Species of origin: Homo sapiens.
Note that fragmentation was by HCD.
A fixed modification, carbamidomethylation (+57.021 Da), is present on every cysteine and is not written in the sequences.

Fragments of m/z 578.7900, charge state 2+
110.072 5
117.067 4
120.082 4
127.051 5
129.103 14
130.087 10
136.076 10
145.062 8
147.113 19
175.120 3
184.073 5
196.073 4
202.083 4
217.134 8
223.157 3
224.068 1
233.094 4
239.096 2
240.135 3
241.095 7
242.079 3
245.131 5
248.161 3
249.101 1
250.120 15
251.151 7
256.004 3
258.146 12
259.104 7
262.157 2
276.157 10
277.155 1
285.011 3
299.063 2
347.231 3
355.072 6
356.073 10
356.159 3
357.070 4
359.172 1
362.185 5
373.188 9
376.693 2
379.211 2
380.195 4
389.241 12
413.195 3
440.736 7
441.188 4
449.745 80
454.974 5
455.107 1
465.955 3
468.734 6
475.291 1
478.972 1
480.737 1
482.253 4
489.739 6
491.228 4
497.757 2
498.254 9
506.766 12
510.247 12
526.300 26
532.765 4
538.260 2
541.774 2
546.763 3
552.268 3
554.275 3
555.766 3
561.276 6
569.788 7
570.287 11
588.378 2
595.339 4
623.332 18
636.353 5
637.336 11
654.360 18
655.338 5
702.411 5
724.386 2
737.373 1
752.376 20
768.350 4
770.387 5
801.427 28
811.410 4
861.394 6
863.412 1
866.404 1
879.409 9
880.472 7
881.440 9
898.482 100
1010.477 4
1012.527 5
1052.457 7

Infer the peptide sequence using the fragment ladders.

Neutral mass 1155.565 Da (precursor m/z 578.7900, 2+).

With water plus a proton (19.018) as the starting point, the y ladder from the C-terminus reads:
y1 147.113: +128.095 = K
y2 276.157: +129.044 = E
y3 389.241: +113.084 = L/I
y4 526.300: +137.059 = H
y5 654.360: +128.060 = Q
y6 801.427: +147.067 = F
y7 898.482: +97.055 = P
y8 1012.527: +114.045 = N
From: last y ion; to: whole peptide (MH+); difference: 144.05 = maybe G + S; order not shown

b series, reading in from the N-terminus, initial value a proton (1.007):
b2 145.062: +144.055 = maybe G + S; order not shown
b3 259.104: +114.042 = N
b4 356.159: +97.055 = P
b ion 768.350: +412.191 = unidentified residues
b ion 1010.477: +242.127 = maybe E + L/I, or K + N; order not shown
Whole peptide (MH+, less water) minus the last b ion: 128.09 = K

The steps fix (144.055 Da)NPFQHLEK, where a mass stands for residues that they leave open. Leu and Ile weigh the same, so both are written L.

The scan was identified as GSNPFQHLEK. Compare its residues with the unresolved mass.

Gap 144.055 -> GS (144.053)
The peptide's calculated mass is 1155.567 Da.

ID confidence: probable
Annotated peaks: 110.072 (imm. H) | 117.067 (a2) | 120.082 (imm. F) | 127.051 (b2-H2O) | 129.103 (y1-H2O) | 130.087 (y1-NH3) | 145.062 (b2) | 147.113 (y1) | 184.073 (int. SN-H2O) | 202.083 (int. SN) | 217.134 (int. PF-CO) | 223.157 (int. HL-CO) | 241.095 (b3-H2O) | 242.079 (b3-NH3) | 245.131 (int. PF) | 251.151 (int. HL) | 258.146 (y2-H2O) | 259.104 (b3) | 276.157 (y2) | 356.159 (b4) | 359.172 (int. NPF) | 362.185 (int. HLE-H2O) | 373.188 (int. PFQ) | 379.211 (int. QHL) | 380.195 (int. HLE) | 389.241 (y3) | 413.195 (int. FQH) | 440.736 (y7-H2O++) | 449.745 (y7++) | 497.757 (y8-H2O++) | 498.254 (y8-NH3++) | 506.766 (y8++) | 510.247 (int. PFQH) | 526.300 (y4) | 541.774 (y9-NH3++) | 569.788 (precursor-H2O++) | 623.332 (int. PFQHL) | 636.353 (y5-H2O) | 637.336 (y5-NH3) | 654.360 (y5) | 752.376 (int. PFQHLE) | 768.350 (b7) | 801.427 (y6) | 863.412 (b8-H2O) | 880.472 (y7-H2O) | 898.482 (y7) | 1010.477 (b9) | 1012.527 (y8)